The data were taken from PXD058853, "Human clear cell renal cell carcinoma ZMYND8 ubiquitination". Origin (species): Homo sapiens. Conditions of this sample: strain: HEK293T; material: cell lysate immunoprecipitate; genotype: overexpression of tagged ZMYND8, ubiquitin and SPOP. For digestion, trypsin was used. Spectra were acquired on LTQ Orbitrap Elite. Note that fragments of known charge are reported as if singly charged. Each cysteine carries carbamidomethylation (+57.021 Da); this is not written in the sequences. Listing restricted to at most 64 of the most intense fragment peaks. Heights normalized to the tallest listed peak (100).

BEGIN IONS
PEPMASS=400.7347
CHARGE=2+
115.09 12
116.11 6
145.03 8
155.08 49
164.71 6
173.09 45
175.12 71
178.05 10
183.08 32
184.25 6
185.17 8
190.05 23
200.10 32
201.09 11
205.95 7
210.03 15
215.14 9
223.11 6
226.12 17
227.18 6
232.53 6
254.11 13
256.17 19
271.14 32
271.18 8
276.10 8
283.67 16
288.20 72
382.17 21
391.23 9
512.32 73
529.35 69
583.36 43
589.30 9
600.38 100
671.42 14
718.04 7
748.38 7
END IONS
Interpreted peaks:
173.09	a2
175.12	y1
183.08	b2-H2O
200.10	int. AQ
201.09	b2
227.18	int. IL
254.11	b3-H2O
271.14	int. AAQ
271.18	y2-NH3
288.20	y2
382.17	b4-H2O
512.32	y4-NH3
529.35	y4
583.36	y5-NH3
600.38	y5
671.42	y6
First choice: EAAQILR 0.99
Mods: none | Calculated monoisotopic mass: 799.4552 Da | Mass error: -0.4 ppm | Cleavages seen: 5 of 6 | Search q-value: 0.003 | Protein's organism: Homo sapiens | Cleavage: one end was not made by the enzyme | Residues the ladder does not order: Q4-I5